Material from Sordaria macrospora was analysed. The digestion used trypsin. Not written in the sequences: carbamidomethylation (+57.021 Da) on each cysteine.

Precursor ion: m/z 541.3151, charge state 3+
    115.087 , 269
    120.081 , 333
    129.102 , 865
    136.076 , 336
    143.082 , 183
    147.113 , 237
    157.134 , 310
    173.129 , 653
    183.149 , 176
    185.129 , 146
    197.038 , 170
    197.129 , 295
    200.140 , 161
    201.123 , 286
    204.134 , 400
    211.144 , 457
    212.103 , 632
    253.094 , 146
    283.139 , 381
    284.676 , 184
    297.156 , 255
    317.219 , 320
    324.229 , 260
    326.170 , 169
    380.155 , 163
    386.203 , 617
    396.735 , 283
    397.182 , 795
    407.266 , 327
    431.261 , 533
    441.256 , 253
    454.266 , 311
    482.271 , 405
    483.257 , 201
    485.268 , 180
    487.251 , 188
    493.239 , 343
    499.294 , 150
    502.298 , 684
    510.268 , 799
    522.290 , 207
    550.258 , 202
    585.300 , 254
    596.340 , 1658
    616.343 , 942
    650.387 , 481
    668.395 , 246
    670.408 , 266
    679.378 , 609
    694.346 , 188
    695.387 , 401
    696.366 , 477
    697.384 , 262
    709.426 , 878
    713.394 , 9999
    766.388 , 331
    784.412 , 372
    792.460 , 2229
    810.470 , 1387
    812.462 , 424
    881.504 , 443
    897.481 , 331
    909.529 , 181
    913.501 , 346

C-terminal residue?
Residue: lysine (K).

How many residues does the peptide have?
Length: 16 residues.

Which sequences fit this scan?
{"AAKDPLLTVPNANLGK": "confident"}

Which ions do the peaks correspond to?
147.113 -> y1 | 204.134 -> y2 | 317.219 -> y3 | 431.261 -> y4 | 502.298 -> y5 | 616.343 -> y6 | 713.394 -> y7 | 812.462 -> y8 | 913.501 -> y9 | 143.082 -> b2 | 386.203 -> b4 | 483.257 -> b5 | 596.340 -> b6 | 709.426 -> b7 | 810.470 -> b8 | 129.102 -> y1-H2O | 485.268 -> y5-NH3 | 696.366 -> y7-NH3 | 792.460 -> b8-H2O | 396.735 -> b8-H2O(2+) | 115.087 -> a2 | 173.129 -> int TV-CO | 183.149 -> int PL-CO | 197.129 -> int VP | 200.140 -> int AK | 201.123 -> int TV | 211.144 -> int PL | 212.103 -> int PN | 283.139 -> int PNA | 324.229 -> int PLL | 326.170 -> int DPL | 397.182 -> int PNAN | 454.266 -> int KDPL | 510.268 -> int PNANL